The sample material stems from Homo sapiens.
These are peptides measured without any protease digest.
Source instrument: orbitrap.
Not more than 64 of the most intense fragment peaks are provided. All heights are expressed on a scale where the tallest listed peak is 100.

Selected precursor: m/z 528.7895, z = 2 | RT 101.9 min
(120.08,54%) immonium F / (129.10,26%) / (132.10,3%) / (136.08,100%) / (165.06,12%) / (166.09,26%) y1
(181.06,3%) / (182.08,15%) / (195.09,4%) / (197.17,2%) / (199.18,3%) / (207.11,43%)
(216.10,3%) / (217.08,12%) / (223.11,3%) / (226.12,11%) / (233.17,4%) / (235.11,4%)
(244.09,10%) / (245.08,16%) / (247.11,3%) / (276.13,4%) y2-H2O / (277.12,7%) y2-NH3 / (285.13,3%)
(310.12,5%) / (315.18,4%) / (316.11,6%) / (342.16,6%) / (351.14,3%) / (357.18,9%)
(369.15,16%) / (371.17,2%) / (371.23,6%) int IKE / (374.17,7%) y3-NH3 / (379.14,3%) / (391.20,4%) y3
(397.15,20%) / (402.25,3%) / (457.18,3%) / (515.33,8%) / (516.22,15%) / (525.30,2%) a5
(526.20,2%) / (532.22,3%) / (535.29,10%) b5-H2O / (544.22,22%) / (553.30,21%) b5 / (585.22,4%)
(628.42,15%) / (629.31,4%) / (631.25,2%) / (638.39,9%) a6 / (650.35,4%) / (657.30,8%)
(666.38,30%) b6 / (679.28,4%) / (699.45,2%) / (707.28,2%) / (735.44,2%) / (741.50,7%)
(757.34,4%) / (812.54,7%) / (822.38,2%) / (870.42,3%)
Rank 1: [Gln->pyro-Glu]-QAIKELPQF
Probability correct: 0.90
Monoisotopic mass: 1055.5651 Da; Precursor mass error: -0.7 ppm; Intensity explained: 27%; Bonds covered: 3 of 8; Protein match: Apoptosis inhibitor 5 (API5, Q9BZZ5); Protein's organism: Homo sapiens; Precursor neutral mass: 1055.564 Da; Order taken from the database: Q1-E5, P7-Q8